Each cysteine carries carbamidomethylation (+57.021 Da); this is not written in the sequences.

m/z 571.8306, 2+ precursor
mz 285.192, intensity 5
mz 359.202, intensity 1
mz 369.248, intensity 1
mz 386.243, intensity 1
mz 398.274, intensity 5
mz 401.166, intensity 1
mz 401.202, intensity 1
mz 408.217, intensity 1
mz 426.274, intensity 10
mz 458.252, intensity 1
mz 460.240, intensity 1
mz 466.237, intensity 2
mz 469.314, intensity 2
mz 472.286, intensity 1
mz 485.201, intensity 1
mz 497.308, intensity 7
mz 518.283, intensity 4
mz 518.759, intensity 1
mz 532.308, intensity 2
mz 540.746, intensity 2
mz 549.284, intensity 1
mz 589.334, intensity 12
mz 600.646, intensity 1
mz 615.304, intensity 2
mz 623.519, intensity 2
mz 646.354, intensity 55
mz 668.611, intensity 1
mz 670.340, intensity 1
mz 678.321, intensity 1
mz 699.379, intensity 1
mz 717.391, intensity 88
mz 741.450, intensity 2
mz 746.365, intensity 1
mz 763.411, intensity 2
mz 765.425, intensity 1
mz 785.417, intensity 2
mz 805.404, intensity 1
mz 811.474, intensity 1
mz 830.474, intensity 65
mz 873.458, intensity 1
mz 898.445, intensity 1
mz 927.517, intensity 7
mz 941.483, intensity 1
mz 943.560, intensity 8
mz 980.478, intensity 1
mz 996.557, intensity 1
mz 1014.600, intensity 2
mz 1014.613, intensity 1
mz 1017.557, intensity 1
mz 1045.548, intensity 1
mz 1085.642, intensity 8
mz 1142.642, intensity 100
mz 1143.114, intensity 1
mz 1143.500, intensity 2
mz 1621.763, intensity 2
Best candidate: AGAIIAGGK[+72.0211]GGAK
Confidence: probable, 90%
Also possible: none
Formula: C49H87N15O16; Calculated mass: 1141.6455 Da; Share of listed intensity explained: 59%; Bond coverage: 9 of 12; From protein: Succinate--CoA ligase [ADP/GDP-forming] subunit alpha, mitochondrial (Suclg1, Q9WUM5); Location: 300-312; Taxon: Mus musculus; Specificity: one end was not made by the enzyme; Order not shown by the fragments: A1-G2, G10-A12
Peak labels: 359.20 is y8++ | 426.27 is b5 | 469.31 is a6 | 472.29 is y10++ | 497.31 is b6 | 532.31 is y5 | 589.33 is y6 | 646.35 is y7 | 717.39 is y8 | 811.47 is b9 | 830.47 is y9 | 943.56 is y10 | 996.56 is b12 | 1014.60 is y11

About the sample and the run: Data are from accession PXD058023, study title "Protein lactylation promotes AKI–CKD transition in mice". Material from Mus musculus was analysed. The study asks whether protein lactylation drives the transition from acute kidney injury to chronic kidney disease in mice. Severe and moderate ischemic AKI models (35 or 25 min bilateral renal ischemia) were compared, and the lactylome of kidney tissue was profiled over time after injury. Recorded for this sample: material: kidney. Protease: trypsin. MS/MS acquired on timsTOF Pro. Note that fragments of known charge are reported as if singly charged.